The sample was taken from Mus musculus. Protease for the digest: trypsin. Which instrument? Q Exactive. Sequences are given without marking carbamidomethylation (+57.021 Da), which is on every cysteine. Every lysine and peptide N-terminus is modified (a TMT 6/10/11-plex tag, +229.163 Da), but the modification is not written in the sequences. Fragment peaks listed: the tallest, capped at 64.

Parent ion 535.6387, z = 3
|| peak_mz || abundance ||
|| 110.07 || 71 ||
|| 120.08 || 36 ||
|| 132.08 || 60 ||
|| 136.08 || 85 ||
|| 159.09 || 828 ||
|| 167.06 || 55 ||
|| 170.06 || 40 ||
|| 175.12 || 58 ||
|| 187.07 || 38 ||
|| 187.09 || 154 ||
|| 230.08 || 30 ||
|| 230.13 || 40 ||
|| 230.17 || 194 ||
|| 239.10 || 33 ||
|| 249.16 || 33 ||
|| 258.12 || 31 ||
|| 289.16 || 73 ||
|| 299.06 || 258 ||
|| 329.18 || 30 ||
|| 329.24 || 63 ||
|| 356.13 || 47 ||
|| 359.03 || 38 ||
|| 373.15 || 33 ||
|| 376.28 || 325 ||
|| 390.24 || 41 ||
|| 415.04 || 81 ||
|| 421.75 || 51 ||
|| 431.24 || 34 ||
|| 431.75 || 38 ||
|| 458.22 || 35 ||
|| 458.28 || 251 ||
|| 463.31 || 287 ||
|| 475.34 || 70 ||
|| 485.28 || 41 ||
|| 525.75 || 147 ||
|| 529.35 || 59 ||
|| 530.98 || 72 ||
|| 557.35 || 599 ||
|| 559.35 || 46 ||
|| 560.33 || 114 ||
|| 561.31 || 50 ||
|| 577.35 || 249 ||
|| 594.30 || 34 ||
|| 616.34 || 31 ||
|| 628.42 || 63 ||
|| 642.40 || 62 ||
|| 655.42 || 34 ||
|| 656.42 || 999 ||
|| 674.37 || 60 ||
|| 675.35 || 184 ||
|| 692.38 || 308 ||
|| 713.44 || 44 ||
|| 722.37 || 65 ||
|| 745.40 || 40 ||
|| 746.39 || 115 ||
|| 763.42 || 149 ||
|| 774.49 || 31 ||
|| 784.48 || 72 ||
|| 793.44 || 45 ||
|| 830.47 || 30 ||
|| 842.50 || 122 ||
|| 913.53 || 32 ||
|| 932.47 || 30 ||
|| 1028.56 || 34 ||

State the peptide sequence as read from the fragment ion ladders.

The precursor appears at m/z 535.6387 with charge 3+; its neutral mass is 1603.894 Da.

y ladder as read from the C-terminus, with water plus a proton (19.018) as the base:
y1 376.28: +357.26 = K(+229.16)
y2 463.31: +87.03 = S
y3 577.35: +114.04 = N
y4 692.38: +115.03 = D
y5 763.42: +71.04 = A
Intact peptide (MH+) less the final y ion: 841.48 = a gap, not read here

Series: b; read from: N-terminus; start: a proton (1.007):
b1 329.24: +328.23 = V with the terminal +229.16
b2 458.28: +129.04 = E
b3 557.35: +99.07 = V
b4 656.42: +99.07 = V
b5 842.50: +186.08 = W
b6 913.53: +71.03 = A
b7 1028.56: +115.03 = D
Difference between MH+ less water and the last b ion: 558.33 = a gap, not read here

The sequence assigned to this spectrum is VEVVWADNSK, and its computed mass is 1603.898 Da.

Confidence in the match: firm
Fragment assignments: 159.09 imm(W), 187.07 internal AD, 230.08 internal DN, 230.13 internal WA-CO, 230.17 cleaved tag, 258.12 internal WA, 329.24 b1, 373.15 internal WAD, 376.28 y1, 458.28 b2, 463.31 y2, 529.35 a3, 557.35 b3, 560.33 y3-NH3, 577.35 y3, 628.42 a4, 656.42 b4, 674.37 y4-H2O, 675.35 y4-NH3, 692.38 y4, 745.40 y5-H2O, 746.39 y5-NH3, 763.42 y5, 842.50 b5, 913.53 b6, 932.47 y6-NH3, 1028.56 b7